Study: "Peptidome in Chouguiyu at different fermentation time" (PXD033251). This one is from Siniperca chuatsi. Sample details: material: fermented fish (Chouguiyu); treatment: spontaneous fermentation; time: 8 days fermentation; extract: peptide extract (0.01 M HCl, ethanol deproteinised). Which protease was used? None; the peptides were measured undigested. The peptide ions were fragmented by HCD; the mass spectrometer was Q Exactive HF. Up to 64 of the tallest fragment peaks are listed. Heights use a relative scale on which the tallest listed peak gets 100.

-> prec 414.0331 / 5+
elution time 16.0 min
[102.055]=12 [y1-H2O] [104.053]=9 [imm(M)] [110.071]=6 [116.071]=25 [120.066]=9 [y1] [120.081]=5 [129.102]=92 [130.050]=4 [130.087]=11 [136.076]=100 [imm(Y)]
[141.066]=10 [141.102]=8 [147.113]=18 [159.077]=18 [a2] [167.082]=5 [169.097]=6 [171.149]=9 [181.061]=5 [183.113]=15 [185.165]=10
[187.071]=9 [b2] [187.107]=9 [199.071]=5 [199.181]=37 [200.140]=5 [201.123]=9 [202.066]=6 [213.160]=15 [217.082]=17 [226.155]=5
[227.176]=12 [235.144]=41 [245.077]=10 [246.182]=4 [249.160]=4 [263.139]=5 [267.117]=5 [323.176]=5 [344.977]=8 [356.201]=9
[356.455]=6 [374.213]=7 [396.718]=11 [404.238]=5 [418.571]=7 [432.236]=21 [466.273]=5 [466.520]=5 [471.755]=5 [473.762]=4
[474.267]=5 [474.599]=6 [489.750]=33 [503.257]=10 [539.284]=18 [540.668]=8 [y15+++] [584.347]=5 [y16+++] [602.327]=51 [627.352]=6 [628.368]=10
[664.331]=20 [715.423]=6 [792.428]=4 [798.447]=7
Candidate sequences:
  ADEMYLKGKLVKKEGGKAT, 0.60
  none of these, 0.40
Precursor neutral mass: 2065.129 Da